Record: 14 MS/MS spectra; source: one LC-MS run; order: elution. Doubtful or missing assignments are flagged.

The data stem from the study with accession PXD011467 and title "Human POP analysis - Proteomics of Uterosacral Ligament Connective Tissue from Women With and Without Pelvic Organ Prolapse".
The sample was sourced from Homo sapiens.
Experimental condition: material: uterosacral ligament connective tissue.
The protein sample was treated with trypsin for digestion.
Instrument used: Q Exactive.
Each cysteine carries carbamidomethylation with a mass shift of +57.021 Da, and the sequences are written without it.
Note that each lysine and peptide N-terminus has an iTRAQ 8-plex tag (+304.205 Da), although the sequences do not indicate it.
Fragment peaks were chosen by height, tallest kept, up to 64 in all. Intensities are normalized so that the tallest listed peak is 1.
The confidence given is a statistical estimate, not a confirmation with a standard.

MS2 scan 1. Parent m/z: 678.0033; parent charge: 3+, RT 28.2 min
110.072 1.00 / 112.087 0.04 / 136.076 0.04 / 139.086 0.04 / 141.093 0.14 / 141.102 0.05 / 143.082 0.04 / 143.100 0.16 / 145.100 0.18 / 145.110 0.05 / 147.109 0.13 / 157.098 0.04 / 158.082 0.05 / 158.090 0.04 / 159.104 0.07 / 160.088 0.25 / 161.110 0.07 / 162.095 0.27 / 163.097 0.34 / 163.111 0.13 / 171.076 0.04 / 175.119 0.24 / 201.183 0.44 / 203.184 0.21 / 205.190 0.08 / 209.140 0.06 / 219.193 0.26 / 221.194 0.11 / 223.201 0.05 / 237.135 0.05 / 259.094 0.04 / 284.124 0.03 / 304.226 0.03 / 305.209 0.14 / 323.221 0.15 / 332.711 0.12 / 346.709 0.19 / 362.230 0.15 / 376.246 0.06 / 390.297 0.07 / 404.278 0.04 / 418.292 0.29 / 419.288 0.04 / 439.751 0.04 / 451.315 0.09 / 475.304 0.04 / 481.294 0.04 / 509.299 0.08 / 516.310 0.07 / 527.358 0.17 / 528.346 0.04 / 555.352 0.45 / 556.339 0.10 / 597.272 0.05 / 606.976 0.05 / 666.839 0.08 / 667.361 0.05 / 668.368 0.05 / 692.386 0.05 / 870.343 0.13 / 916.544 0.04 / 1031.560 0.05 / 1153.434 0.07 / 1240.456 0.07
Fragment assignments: 175.12 -> y1+ | 597.27 -> y4+ | 418.29 -> b1+ | 555.35 -> b2+ | 346.71 -> b3++ | 439.75 -> b5++ | 158.09 -> y1-NH3+ | 390.30 -> a1+ | 527.36 -> a2+ | 284.12 -> internal-PAD | 110.07 -> imm. H | 112.09 -> imm. R-NH3 | 136.08 -> imm. Y | 305.21 -> tag ion
Best hit: LHHVSPADSGEYVCR with an M+1 precursor (30%)

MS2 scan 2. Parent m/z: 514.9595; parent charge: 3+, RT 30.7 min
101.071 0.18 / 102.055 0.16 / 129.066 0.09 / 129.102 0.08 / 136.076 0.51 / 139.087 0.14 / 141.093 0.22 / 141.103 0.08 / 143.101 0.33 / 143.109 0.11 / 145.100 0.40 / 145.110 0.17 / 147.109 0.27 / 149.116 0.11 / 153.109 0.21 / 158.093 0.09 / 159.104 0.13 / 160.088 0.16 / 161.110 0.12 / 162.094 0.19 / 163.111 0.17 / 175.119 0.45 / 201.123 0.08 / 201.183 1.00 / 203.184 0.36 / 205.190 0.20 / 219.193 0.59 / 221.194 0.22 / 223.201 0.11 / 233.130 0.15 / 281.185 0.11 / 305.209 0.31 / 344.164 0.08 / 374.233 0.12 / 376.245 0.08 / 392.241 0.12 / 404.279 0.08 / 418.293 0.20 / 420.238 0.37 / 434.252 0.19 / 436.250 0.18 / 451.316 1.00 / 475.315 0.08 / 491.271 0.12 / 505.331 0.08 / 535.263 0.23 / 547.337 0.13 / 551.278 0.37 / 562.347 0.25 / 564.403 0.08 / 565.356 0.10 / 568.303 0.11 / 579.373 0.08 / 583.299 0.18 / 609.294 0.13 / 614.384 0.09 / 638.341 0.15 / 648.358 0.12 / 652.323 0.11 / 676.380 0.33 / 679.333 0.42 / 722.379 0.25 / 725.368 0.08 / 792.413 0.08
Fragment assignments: 451.32 -> y1+ | 579.37 -> y2+ | 436.25 -> b1+ | 551.28 -> b2+ | 679.33 -> b3+ | 792.41 -> b4+ | 562.35 -> y2-NH3+ | 101.07 -> imm. Q | 305.21 -> tag ion
Best hit: MDQITAQK (85%)
Modified residues: only the fixed ones
Theoretical neutral mass: 1541.8697 Da

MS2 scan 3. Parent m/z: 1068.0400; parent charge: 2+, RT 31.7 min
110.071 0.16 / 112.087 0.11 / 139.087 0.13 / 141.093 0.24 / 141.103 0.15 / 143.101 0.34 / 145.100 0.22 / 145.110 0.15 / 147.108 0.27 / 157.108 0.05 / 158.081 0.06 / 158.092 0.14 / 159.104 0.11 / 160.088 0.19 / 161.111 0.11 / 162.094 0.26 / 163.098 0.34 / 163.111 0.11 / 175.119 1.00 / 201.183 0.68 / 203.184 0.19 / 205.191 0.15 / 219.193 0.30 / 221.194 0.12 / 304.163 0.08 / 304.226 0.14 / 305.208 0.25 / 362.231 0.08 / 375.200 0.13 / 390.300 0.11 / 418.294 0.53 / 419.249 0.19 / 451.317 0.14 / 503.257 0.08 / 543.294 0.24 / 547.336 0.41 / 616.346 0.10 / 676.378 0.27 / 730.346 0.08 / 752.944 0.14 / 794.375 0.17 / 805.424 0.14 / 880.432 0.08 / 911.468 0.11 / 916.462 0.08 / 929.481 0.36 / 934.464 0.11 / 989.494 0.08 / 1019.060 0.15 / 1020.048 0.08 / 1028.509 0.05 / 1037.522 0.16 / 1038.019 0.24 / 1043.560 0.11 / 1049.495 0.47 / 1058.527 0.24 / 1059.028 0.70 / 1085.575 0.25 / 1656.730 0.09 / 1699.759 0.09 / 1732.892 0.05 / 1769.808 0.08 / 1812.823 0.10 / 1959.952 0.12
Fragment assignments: 175.12 -> y1+ | 304.16 -> y2+ | 375.20 -> y3+ | 503.26 -> y4+ | 616.35 -> y5+ | 929.48 -> y8+ | 1085.58 -> y9+ | 543.29 -> y9++ | 794.38 -> y13++ | 418.29 -> b1+ | 547.34 -> b2+ | 676.38 -> b3+ | 805.42 -> b4+ | 934.46 -> b5+ | 1049.50 -> b6+ | 880.43 -> b12++ | 1959.95 -> b14+ | 157.11 -> y1-H2O+ | 158.09 -> y1-NH3+ | 911.47 -> y8-H2O+ | 1699.76 -> y14-NH3+ | 916.46 -> b5-H2O+ | 390.30 -> a1+ | 1058.53 -> p-H2O++ | 1059.03 -> p-NH3++ | 112.09 -> imm. R-NH3
Best hit: LEEEEDRGQQLQAER with an M+1 precursor (99%)
Modified residues: only the fixed ones
Theoretical neutral mass: 2133.0605 Da
Protein match: Myosin-11 (MYH11, P35749)
Residues: 931-945

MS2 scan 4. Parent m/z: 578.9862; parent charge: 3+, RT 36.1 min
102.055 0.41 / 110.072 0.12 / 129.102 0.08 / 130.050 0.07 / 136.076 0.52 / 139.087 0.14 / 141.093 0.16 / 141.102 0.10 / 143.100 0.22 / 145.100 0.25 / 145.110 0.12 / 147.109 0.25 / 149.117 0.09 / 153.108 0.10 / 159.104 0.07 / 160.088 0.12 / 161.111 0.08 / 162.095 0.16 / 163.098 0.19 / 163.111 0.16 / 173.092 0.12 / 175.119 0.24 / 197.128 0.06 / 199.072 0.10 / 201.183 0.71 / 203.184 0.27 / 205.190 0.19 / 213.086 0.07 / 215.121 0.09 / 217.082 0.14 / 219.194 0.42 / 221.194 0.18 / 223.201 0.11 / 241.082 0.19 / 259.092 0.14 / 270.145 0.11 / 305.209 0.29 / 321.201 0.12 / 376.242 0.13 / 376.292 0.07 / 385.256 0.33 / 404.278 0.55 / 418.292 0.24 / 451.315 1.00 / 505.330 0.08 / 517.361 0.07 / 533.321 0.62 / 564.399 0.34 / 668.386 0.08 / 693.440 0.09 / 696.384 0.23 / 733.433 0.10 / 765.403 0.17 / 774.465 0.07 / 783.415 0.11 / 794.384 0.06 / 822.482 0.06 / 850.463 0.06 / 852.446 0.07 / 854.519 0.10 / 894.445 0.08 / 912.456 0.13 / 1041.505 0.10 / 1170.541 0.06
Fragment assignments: 451.32 -> y1+ | 564.40 -> y2+ | 693.44 -> y3+ | 822.48 -> y4+ | 404.28 -> b1+ | 533.32 -> b2+ | 696.38 -> b3+ | 783.42 -> b4+ | 912.46 -> b5+ | 1041.51 -> b6+ | 1170.54 -> b7+ | 765.40 -> b4-H2O+ | 894.45 -> b5-H2O+ | 505.33 -> a2+ | 668.39 -> a3+ | 102.06 -> imm. E | 136.08 -> imm. Y | 305.21 -> tag ion
Best hit: VEYSEEELK with an M+1 precursor (99%)
Modified residues: only the fixed ones
Theoretical neutral mass: 1732.9345 Da
Protein match: X-ray repair cross-complementing protein 6 (XRCC6, P12956)
Residues: 557-565

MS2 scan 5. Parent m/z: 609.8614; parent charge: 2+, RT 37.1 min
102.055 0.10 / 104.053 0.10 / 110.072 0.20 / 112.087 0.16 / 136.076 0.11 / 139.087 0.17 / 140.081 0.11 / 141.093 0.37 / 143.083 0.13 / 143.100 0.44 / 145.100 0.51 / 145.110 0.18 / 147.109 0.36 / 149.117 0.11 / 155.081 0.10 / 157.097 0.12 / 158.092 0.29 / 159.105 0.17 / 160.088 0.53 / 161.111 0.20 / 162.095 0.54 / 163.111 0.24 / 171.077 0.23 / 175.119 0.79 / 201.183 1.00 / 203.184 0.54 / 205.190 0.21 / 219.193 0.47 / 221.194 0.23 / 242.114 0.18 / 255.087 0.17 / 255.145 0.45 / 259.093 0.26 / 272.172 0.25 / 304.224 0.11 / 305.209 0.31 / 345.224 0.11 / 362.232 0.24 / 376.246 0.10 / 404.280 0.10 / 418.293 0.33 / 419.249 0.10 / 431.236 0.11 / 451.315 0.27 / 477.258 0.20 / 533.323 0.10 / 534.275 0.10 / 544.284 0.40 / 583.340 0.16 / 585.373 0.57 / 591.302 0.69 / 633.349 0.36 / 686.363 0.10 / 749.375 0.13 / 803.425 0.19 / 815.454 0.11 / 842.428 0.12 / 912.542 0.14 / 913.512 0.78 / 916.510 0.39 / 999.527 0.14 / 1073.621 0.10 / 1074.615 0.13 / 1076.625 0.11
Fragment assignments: 175.12 -> y1+ | 272.17 -> y2+ | 585.37 -> y5+ | 362.23 -> b1+ | 419.25 -> b2+ | 633.35 -> b4+ | 158.09 -> y1-NH3+ | 255.15 -> y2-NH3+ | 815.45 -> b6-H2O+ | 112.09 -> imm. R-NH3
Best hit: GGVDVTLPR with an M+1 precursor (99%)
Modified residues: only the fixed ones
Theoretical neutral mass: 1216.7082 Da
Protein match: Neuroblast differentiation-associated protein AHNAK (AHNAK, Q09666)
Residues: 585-593

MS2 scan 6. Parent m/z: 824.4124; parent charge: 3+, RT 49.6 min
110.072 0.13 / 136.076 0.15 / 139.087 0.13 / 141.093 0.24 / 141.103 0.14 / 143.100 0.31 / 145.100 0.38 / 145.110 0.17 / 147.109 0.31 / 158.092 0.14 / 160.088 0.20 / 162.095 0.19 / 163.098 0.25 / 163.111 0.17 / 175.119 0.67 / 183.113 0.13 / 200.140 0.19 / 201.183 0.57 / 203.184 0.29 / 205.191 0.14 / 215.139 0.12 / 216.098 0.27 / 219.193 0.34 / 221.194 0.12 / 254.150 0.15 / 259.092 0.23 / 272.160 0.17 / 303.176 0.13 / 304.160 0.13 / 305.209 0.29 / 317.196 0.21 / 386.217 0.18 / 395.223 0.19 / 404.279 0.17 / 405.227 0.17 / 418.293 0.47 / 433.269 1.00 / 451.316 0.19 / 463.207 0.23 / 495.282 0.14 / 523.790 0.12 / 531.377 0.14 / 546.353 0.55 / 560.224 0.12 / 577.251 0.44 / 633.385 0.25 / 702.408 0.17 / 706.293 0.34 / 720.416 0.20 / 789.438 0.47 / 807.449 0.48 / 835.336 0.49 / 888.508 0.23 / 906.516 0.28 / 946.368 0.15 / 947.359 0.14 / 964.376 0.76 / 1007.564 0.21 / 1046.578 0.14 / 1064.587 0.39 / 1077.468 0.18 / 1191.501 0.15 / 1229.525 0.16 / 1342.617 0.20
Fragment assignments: 175.12 -> y1+ | 303.18 -> y2+ | 463.21 -> y3+ | 577.25 -> y4+ | 706.29 -> y5+ | 835.34 -> y6+ | 964.38 -> y7+ | 1077.47 -> y8+ | 1191.50 -> y9+ | 433.27 -> b1+ | 546.35 -> b2+ | 633.39 -> b3+ | 720.42 -> b4+ | 807.45 -> b5+ | 906.52 -> b6+ | 1007.56 -> b7+ | 1064.59 -> b8+ | 158.09 -> y1-NH3+ | 560.22 -> y4-NH3+ | 946.37 -> y7-H2O+ | 947.36 -> y7-NH3+ | 702.41 -> b4-H2O+ | 789.44 -> b5-H2O+ | 888.51 -> b6-H2O+ | 1046.58 -> b8-H2O+ | 215.14 -> internal-LT | 216.10 -> internal-TN | 254.15 -> internal-TGL-H2O | 259.09 -> internal-EE | 272.16 -> internal-TGL
Best hit: QLSSSVTGLTNIEEENCQR with an M+2 precursor (99%)
Modified residues: only the fixed ones
Theoretical neutral mass: 2468.2120 Da
Protein match: Ras GTPase-activating-like protein IQGAP1 (IQGAP1, P46940)
Residues: 478-496

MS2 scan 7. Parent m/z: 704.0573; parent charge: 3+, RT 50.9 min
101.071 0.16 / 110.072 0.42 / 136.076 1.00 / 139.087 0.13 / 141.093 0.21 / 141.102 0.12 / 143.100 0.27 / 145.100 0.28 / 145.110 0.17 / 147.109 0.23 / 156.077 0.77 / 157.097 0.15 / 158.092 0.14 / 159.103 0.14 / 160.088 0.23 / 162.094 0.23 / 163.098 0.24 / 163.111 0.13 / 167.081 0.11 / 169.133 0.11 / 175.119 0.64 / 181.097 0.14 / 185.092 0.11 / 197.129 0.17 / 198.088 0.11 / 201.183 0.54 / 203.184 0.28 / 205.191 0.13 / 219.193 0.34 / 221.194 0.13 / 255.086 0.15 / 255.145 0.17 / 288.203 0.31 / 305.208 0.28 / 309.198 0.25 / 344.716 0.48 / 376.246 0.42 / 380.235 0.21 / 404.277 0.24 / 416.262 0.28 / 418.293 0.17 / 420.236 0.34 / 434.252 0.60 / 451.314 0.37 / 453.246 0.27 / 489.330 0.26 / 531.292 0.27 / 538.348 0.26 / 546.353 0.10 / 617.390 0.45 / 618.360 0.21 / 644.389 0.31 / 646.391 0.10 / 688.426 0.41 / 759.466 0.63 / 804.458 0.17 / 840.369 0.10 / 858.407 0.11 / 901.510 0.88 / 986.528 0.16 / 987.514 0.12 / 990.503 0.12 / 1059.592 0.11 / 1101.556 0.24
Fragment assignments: 175.12 -> y1+ | 288.20 -> y2+ | 618.36 -> y6+ | 804.46 -> y8+ | 901.51 -> y9+ | 1059.59 -> y11+ | 376.25 -> b1+ | 489.33 -> b2+ | 617.39 -> b3+ | 688.43 -> b4+ | 759.47 -> b5+ | 158.09 -> y1-NH3+ | 101.07 -> imm. Q | 136.08 -> imm. Y
Best hit: ALQAAYGASAPSVTSAALR with an M+1 precursor (99%)
Modified residues: only the fixed ones
Theoretical neutral mass: 2108.1533 Da
Protein match: Aflatoxin B1 aldehyde reductase member 2 (AKR7A2, O43488)
Residues: 279-297

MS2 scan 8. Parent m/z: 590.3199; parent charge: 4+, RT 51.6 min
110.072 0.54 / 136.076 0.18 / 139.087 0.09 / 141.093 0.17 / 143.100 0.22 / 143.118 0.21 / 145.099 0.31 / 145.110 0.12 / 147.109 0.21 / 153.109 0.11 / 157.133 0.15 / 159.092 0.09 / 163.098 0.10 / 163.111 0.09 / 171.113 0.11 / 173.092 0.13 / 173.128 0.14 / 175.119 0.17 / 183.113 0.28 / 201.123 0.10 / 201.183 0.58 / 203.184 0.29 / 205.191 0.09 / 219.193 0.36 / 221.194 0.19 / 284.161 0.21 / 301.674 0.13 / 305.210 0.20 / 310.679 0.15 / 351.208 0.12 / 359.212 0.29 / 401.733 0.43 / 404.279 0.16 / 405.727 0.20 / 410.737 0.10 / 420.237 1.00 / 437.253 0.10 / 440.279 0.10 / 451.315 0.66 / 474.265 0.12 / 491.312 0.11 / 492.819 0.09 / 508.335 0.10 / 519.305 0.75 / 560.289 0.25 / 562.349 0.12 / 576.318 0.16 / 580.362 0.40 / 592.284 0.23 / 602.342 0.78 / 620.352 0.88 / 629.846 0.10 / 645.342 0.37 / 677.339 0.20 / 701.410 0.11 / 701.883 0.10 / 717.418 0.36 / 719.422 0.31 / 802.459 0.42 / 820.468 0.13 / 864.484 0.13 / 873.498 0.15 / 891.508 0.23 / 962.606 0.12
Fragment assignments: 451.32 -> y1+ | 580.36 -> y2+ | 717.42 -> y3+ | 359.21 -> y3++ | 864.48 -> y4+ | 592.28 -> y7++ | 677.34 -> y9++ | 420.24 -> b1+ | 519.31 -> b2+ | 620.35 -> b3+ | 719.42 -> b4+ | 820.47 -> b5+ | 891.51 -> b6+ | 562.35 -> y2-H2O+ | 560.29 -> y7-CH4SO++ | 645.34 -> y9-CH4SO++ | 602.34 -> b3-H2O+ | 701.41 -> b4-H2O+ | 802.46 -> b5-H2O+ | 873.50 -> b6-H2O+ | 491.31 -> a2+ | 143.12 -> internal-IG-CO | 171.11 -> internal-IG | 173.09 -> internal-TA | 173.13 -> internal-VT-CO | 183.11 -> internal-VT-H2O | 201.12 -> internal-VT | 110.07 -> imm. H | 305.21 -> tag ion
Best hit: DVTVTAIGIGDM(+15.99)FHEK with an M+1 precursor (99%)
Modified residues: oxidation on M12
Theoretical neutral mass: 2356.2558 Da
Protein match: Collagen alpha-2(VI) chain (COL6A2, P12110)
Residues: 751-766

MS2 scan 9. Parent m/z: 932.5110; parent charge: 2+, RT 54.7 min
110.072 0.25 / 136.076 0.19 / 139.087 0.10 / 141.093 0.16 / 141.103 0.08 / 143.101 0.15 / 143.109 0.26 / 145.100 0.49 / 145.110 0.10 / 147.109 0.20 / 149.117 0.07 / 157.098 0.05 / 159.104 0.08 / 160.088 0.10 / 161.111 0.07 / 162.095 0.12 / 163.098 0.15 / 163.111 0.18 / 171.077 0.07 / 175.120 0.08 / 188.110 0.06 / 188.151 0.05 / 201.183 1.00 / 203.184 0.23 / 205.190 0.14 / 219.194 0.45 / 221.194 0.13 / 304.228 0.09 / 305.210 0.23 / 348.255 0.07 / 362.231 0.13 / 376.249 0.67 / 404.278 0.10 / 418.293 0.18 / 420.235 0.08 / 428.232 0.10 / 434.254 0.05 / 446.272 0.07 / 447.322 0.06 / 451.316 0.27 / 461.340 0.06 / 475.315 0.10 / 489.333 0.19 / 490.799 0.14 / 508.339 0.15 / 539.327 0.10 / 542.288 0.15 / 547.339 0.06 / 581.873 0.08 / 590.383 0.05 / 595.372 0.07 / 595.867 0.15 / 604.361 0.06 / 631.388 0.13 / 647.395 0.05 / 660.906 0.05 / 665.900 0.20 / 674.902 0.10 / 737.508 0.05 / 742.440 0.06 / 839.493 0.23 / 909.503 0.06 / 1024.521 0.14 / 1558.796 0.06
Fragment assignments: 451.32 -> y1+ | 508.34 -> y2+ | 595.37 -> y3+ | 742.44 -> y4+ | 839.49 -> y5+ | 376.25 -> b1+ | 489.33 -> b2+ | 590.38 -> b3+ | 909.50 -> b6+ | 1024.52 -> b7+ | 348.26 -> a1+ | 461.34 -> a2+ | 305.21 -> tag ion
Best hit: AITGFDDPFSGK with an M+1 precursor (99%)
Modified residues: only the fixed ones
Theoretical neutral mass: 1862.0035 Da
Protein match: Desmoplakin (DSP, P15924)
Residues: 2092-2103

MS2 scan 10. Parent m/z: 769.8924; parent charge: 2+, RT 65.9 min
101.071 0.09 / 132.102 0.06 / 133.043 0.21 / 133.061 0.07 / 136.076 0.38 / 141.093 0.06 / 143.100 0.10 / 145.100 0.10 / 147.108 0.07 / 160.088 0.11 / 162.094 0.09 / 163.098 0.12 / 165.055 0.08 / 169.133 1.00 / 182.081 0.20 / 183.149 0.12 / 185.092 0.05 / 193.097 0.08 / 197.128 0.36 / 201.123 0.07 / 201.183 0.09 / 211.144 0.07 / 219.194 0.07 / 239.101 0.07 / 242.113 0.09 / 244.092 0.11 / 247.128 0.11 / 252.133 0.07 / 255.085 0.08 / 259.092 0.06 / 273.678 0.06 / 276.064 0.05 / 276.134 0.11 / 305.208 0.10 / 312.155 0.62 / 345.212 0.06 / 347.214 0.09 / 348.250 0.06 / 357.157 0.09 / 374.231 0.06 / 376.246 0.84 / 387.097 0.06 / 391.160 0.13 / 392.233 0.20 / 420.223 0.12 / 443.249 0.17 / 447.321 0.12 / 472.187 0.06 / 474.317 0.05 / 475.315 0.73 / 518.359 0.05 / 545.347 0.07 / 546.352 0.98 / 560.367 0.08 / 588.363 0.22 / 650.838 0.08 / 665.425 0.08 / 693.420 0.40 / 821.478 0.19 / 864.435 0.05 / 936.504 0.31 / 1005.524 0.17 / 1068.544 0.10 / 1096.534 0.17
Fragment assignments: 132.10 -> y1+ | 247.13 -> y2+ | 443.25 -> y4+ | 376.25 -> b1+ | 475.32 -> b2+ | 546.35 -> b3+ | 693.42 -> b4+ | 821.48 -> b5+ | 936.50 -> b6+ | 1096.53 -> b7+ | 348.25 -> a1+ | 447.32 -> a2+ | 518.36 -> a3+ | 665.43 -> a4+ | 1068.54 -> a7+ | 312.16 -> internal-PVD | 357.16 -> internal-CPV | 391.16 -> internal-FQD | 472.19 -> internal-DCPV | 101.07 -> imm. Q | 133.04 -> imm. C(cam)
Best hit: AVAFQDCPVDL (99%)
Modified residues: only the fixed ones
Theoretical neutral mass: 1537.7753 Da
Protein match: Collagen alpha-1(VI) chain (COL6A1, P12109)
Residues: 28-38

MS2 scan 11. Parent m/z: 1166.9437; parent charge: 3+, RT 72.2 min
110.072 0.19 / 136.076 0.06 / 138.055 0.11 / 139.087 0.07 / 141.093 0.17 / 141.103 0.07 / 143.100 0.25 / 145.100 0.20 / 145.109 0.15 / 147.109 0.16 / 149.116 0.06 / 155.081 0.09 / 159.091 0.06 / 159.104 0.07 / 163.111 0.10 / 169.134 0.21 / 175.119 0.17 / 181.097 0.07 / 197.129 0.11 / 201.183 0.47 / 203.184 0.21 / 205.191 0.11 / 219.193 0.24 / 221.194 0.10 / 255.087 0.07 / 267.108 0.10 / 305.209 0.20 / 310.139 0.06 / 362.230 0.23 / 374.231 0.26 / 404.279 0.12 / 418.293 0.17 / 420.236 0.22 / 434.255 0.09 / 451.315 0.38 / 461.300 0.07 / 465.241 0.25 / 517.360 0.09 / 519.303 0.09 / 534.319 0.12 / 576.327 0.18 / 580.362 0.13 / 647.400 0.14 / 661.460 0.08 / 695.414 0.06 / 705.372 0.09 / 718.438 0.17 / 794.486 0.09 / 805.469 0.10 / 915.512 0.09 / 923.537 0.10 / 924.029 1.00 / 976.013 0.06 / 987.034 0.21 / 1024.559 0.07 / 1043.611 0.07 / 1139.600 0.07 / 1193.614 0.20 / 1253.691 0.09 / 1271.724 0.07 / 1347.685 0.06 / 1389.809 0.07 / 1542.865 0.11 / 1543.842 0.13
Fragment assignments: 451.32 -> y1+ | 580.36 -> y2+ | 794.49 -> y4+ | 923.54 -> y5+ | 1139.60 -> y7+ | 534.32 -> b2+ | 647.40 -> b3+ | 718.44 -> b4+ | 805.47 -> b5+ | 1193.61 -> b8+ | 915.51 -> y15-H2O++ | 159.09 -> imm. W | 305.21 -> tag ion
Best hit: TQLASWSDPTEETGPVAGILDTETLEK with an M+2 precursor (90%)
Modified residues: only the fixed ones
Theoretical neutral mass: 3495.8082 Da
Protein match: Plectin (PLEC, Q15149)
Residues: 4402-4428

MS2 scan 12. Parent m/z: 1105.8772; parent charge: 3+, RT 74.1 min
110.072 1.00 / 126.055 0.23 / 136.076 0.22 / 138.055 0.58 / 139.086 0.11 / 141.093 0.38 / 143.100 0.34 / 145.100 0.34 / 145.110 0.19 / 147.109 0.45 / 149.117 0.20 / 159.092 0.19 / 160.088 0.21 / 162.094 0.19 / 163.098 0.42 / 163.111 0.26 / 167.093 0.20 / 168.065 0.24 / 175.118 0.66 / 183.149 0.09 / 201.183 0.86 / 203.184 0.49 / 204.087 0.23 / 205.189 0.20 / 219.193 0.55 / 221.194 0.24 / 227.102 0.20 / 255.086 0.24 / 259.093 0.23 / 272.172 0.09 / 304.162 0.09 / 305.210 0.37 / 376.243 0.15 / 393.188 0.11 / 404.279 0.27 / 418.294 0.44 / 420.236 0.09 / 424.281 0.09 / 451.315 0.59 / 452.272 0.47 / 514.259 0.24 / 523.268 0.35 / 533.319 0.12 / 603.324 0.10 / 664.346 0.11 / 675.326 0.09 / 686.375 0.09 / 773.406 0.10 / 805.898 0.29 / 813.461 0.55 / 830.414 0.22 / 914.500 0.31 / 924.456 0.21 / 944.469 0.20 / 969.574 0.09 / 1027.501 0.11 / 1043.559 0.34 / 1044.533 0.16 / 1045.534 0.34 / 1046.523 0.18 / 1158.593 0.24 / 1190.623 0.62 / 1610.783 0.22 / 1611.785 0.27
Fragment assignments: 175.12 -> y1+ | 304.16 -> y2+ | 603.32 -> y4+ | 813.46 -> y6+ | 914.50 -> y7+ | 1043.56 -> y8+ | 1190.62 -> y9+ | 664.35 -> y10++ | 1610.78 -> y13+ | 805.90 -> y13++ | 452.27 -> b1+ | 686.38 -> b3+ | 773.41 -> b4+ | 944.47 -> b6+ | 1045.53 -> b7+ | 1158.59 -> b8+ | 1027.50 -> b7-H2O+ | 424.28 -> a1+ | 110.07 -> imm. H | 159.09 -> imm. W | 305.21 -> tag ion | 1611.79 -> y13+ 13C
Best hit: FSFSGNTLVSSSADPEGHFETPIWIER with an M+1 precursor (99%)
Modified residues: only the fixed ones
Theoretical neutral mass: 3313.6198 Da
Protein match: Neutral alpha-glucosidase AB (GANAB, Q14697)
Residues: 865-891

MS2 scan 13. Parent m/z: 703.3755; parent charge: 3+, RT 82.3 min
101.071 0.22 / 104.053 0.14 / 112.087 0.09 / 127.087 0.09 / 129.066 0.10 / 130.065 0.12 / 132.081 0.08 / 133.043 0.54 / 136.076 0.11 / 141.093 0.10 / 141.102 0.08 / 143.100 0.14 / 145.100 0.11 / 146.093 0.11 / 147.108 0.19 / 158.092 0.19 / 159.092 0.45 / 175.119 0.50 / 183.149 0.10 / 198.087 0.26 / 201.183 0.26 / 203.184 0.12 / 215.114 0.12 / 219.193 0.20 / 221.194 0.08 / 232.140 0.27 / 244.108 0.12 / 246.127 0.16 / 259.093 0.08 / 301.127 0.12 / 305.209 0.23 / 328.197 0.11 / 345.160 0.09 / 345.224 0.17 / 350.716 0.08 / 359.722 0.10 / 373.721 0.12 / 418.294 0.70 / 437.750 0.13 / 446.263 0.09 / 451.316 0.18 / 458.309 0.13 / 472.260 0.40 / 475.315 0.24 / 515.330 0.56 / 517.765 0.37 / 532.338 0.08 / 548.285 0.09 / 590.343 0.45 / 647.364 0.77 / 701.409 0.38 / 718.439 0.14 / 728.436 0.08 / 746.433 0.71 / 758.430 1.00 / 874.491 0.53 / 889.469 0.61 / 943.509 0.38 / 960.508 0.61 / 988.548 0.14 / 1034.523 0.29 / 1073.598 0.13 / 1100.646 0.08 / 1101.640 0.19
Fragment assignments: 175.12 -> y1+ | 232.14 -> y2+ | 345.22 -> y3+ | 458.31 -> y4+ | 515.33 -> y5+ | 701.41 -> y6+ | 758.43 -> y7+ | 889.47 -> y8+ | 960.51 -> y9+ | 1073.60 -> y10+ | 418.29 -> b1+ | 475.32 -> b2+ | 590.34 -> b3+ | 647.36 -> b4+ | 746.43 -> b5+ | 874.49 -> b6+ | 1034.52 -> b7+ | 158.09 -> y1-NH3+ | 215.11 -> y2-NH3+ | 328.20 -> y3-NH3+ | 718.44 -> a5+ | 244.11 -> internal-GW | 301.13 -> internal-GWG | 345.16 -> internal-CLA | 101.07 -> imm. Q | 104.05 -> imm. M | 112.09 -> imm. R-NH3 | 133.04 -> imm. C(cam) | 159.09 -> imm. W
Best hit: LGN(+0.98)GVQCLAMGWGLLGR with an M+1 precursor (90%)
Modified residues: deamidation on N3
Theoretical neutral mass: 2106.1021 Da
Protein match: Neutrophil elastase (ELANE, P08246)
Residues: 145-161

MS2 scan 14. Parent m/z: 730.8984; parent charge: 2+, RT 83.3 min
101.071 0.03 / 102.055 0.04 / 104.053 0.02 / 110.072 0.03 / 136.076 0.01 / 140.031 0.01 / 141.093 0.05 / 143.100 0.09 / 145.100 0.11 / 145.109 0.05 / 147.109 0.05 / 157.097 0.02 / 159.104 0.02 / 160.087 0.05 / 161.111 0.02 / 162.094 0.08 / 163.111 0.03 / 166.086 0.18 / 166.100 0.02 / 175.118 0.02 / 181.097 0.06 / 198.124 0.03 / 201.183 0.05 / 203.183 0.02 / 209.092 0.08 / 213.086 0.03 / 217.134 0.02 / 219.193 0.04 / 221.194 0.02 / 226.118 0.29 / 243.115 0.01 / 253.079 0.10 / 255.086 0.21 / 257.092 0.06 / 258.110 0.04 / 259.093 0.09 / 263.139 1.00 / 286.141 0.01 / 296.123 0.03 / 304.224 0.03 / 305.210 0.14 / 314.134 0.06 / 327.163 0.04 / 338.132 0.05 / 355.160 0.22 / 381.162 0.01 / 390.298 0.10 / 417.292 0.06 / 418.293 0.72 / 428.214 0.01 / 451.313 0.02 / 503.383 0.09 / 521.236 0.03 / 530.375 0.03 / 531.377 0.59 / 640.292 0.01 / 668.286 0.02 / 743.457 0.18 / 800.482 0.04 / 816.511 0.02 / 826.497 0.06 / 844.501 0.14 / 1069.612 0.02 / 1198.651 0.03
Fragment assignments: 166.09 -> y1+ | 263.14 -> y2+ | 418.29 -> b1+ | 531.38 -> b2+ | 743.46 -> b4+ | 844.50 -> b5+ | 1069.61 -> b7+ | 1198.65 -> b8+ | 826.50 -> b5-H2O+ | 390.30 -> a1+ | 503.38 -> a2+ | 816.51 -> a5+ | 198.12 -> internal-PQ-CO | 213.09 -> internal-PD | 226.12 -> internal-PQ | 296.12 -> internal-PDT-H2O | 314.13 -> internal-PDT | 327.16 -> internal-TPQ | 355.16 -> internal-PQE | 668.29 -> internal-PDTPQE | 101.07 -> imm. Q | 102.06 -> imm. E | 305.21 -> tag ion
Best hit: ILPDTPQEPF (99%)
Modified residues: only the fixed ones
Theoretical neutral mass: 1459.7866 Da
Protein match: Collagen alpha-1(XIV) chain (COL14A1, Q05707)
Residues: 1294-1303